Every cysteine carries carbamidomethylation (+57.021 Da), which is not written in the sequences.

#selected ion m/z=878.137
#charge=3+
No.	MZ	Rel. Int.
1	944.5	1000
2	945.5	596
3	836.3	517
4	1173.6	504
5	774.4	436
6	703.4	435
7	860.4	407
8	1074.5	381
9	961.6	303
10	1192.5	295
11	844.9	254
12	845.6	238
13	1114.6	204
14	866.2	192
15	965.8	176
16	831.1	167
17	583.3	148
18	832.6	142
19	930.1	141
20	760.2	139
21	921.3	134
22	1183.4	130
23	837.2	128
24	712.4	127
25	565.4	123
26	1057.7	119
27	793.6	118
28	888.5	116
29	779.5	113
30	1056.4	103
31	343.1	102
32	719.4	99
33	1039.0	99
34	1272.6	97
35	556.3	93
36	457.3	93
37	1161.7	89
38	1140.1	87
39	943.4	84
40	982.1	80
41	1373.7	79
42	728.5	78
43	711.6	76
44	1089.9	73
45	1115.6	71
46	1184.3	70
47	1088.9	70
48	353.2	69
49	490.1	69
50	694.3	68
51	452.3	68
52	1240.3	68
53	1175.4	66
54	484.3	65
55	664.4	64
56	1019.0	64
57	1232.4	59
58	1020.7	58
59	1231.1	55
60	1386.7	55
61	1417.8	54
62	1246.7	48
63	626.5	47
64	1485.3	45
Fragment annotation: 944.5: y9 | 945.5: y9 iso1 | 836.3: y17 2+ | 774.4: y7 | 703.4: y6 | 961.6: b9 | 1192.5: y24 2+ | 844.9: b17 2+ | 1114.6: y11 | 965.8: b20 2+ | 832.6: b8 | 930.1: b19 2+ | 760.2: b15 2+ | 1057.7: y21 2+ or y10 | 1039.0: b21 2+ | 556.3: y5 | 457.3: y4 | 728.5: y15-H2O 2+ | 1115.6: y11 iso1 | 1088.9: b22 2+ | 1386.7: y14 | 1417.8: b14 | 1246.7: b12
Proposed peptide: IK[+8.0142]PGDTIVEPTSGNTGIGLAFVCAAK[+8.0142] (90%)
Modifications: a heavy SILAC label on K2 and a heavy SILAC label on K26; Theoretical neutral mass: 2631.3913 Da; Explained intensity: 52%; Cleavages seen: 11 of 25; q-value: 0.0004; From protein: Cysteine synthase (cysK, P63870); Residues the ladder does not order: I1-K2, P3-V8, P10-S12, G13-N14, G16-I17, G18-L19, C23-K26

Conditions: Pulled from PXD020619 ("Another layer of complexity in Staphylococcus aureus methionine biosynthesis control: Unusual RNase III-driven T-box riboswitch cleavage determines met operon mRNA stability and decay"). The sample analysed here came from Staphylococcus aureus subsp. aureus str. Newman. Experimental condition: strain: Newman; material: cells; medium: chemically defined medium without methionine; treatment: methionine addition after methionine deprivation; dose: 10 mM methionine. Enzymatic digestion was performed using trypsin. Fragments were measured at unit resolution, so match them within 0.5 m/z.